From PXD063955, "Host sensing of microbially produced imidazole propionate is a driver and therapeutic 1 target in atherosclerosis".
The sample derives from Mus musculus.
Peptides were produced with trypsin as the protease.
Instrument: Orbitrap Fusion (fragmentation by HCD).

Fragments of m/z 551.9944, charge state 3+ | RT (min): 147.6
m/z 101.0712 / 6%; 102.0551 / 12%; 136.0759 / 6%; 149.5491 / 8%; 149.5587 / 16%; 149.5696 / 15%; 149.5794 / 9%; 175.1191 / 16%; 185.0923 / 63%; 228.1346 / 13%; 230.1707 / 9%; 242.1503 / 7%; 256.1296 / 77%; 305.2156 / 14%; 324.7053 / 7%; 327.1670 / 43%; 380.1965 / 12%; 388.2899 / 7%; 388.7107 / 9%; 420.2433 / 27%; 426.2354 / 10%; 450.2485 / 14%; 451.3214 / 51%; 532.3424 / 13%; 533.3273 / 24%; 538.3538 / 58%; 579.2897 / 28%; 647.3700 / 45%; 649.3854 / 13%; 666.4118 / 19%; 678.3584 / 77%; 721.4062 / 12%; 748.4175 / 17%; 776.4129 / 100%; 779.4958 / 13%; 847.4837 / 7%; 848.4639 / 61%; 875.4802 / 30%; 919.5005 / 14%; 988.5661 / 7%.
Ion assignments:
| m/z | ion |
|---|---|
| 451.3214 | y1 +K[+304.2071] |
| 538.3538 | y2 +S |
| 666.4118 | y3 +Q |
| 779.4958 | y4 +L |
| 420.2433 | b1 +[+304.2071]-D |
| 533.3273 | b2 +L |
| 647.3700 | b3 +N |
| 776.4129 | b4 +E |
| 875.4802 | b5 +V |
| 988.5661 | b6 +L |
| 649.3854 | y3-NH3 |
| 324.7053 | y3-H2O²⁺ |
| 748.4175 | a4 |
| 847.4837 | a5 |
| 101.0712 | imm Q |
| 102.0551 | imm E |
| 305.2156 | cleaved tag |
First choice: [+304.2071]-DLNEVLQSK[+304.2071]
Estimated confidence: high, 99%
PTMs: a TMTpro tag on the N-terminus and a TMTpro tag on K9 | Formula: C60[13C]14H126N14[15N]4O23 | Precursor error: +1.2 ppm | Explained intensity: 46% | Cleavages seen: 8 of 8 | From protein: Midasin (Mdn1, A2ANY6) | Protein's organism: Mus musculus | Observed mass: 1652.961 Da